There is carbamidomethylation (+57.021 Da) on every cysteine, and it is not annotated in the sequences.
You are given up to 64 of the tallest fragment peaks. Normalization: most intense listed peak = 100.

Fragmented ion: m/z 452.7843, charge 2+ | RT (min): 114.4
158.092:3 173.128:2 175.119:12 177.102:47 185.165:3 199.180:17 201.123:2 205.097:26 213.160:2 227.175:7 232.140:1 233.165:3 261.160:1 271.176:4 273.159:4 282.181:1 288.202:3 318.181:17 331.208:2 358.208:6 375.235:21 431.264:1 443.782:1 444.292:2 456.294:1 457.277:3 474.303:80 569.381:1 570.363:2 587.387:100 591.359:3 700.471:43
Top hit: GFIIVSLR (0.99)
Molecular formula: C43H73N11O10 | Monoisotopic mass: 903.5542 Da | Precursor mass error: -0.2 ppm | Bonds covered: 6 of 7 | Source protein: Small ribosomal subunit protein bS1 (rpsA, O67462) | Protein positions: 245-252 | Observed mass: 903.554 Da | Order taken from the database: G1-F2
Matched peaks: [(175.119, "y1"), (288.202, "y2"), (375.235, "y3"), (474.303, "y4"), (587.387, "y5"), (700.471, "y6"), (205.097, "b2"), (318.181, "b3"), (431.264, "b4"), (158.092, "y1-NH3"), (271.176, "y2-NH3"), (358.208, "y3-NH3"), (456.294, "y4-H2O"), (457.277, "y4-NH3"), (569.381, "y5-H2O"), (570.363, "y5-NH3"), (177.102, "a2"), (443.782, "precursor-H2O++"), (173.128, "internal-SL-CO"), (185.165, "internal-IV-CO"), (199.180, "internal-II-CO"), (201.123, "internal-SL"), (213.160, "internal-IV"), (227.175, "internal-II"), (233.165, "internal-FI-CO"), (261.160, "internal-FI")]

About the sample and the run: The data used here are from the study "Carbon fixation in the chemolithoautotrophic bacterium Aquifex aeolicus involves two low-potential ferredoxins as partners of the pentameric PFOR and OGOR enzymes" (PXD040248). The sample was taken from Aquifex aeolicus. Cleavage enzyme: trypsin. Acquisition: HCD on Q Exactive.